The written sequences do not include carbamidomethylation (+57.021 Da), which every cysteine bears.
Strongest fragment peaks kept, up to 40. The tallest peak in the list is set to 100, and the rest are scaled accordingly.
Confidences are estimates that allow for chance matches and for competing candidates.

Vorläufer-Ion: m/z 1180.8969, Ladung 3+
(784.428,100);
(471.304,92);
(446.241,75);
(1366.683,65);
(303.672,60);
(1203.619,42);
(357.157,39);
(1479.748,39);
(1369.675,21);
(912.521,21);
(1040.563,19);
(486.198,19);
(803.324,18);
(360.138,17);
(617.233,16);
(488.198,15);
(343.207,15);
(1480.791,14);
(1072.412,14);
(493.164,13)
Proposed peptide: MPMQEWGPDLTGIDFDDIIYYQKPTDKPAR (probable)
PTMs: none
Error: -1.5 ppm
Precursor neutral mass: 3539.669 Da
Residues whose order the peaks leave open: M1-M3, G7-D9, L10-I19, P24-D26, P28-R30
Fragment matches:
(784.428,100) y7;
(471.304,92) y4;
(446.241,75) none;
(1366.683,65) y11;
(303.672,60) none;
(1203.619,42) y10;
(357.157,39) int PMQ;
(1479.748,39) none;
(1369.675,21) y24 2+;
(912.521,21) y8;
(1040.563,19) y9;
(486.198,19) int PMQE;
(803.324,18) b6;
(360.138,17) b3;
(617.233,16) b5;
(488.198,15) b4;
(343.207,15) y3;
(1480.791,14) none;
(1072.412,14) b9;
(493.164,13) none

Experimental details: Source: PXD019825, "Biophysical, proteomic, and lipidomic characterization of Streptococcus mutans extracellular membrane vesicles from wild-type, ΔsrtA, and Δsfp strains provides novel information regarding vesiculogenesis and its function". Origin (species): Streptococcus mutans serotype C. Sample details: material: cytoplasmic membrane; medium: Terleckyj defined medium; genotype: wild type. Proteolysis: trypsin. MS instrument: Q Exactive HF.